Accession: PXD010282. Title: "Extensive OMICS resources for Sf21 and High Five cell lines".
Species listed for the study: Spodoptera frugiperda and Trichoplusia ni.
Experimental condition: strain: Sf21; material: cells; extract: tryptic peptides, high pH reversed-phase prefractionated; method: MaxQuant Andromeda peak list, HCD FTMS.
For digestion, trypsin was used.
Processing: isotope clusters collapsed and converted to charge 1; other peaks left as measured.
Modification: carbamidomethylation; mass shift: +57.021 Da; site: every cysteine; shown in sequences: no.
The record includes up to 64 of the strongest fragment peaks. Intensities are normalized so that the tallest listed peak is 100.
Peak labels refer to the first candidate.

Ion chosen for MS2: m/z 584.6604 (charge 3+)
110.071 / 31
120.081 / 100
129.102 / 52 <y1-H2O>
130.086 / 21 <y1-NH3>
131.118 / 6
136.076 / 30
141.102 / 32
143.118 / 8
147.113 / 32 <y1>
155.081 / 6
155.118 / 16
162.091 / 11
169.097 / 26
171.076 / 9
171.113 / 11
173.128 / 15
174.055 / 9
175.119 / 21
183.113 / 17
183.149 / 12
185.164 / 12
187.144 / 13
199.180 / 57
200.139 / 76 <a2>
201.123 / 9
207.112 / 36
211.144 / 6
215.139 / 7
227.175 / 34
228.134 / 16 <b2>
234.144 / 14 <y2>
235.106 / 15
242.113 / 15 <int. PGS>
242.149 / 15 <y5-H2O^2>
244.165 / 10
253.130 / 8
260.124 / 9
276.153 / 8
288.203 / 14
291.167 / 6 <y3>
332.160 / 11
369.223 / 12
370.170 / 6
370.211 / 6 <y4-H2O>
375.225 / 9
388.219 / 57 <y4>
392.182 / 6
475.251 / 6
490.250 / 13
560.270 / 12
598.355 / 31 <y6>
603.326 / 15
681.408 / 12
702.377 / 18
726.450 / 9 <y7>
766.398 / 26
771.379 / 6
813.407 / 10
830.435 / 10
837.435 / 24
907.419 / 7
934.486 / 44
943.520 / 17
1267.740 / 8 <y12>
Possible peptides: {"NIQESLNNLKPLPGSK": "99%"}
Modifications: none | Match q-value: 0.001 | Neutral mass: 1750.959 Da | Order not fixed by the main ion series: N1-I2, Q3-E4, S5-L9, P11-L12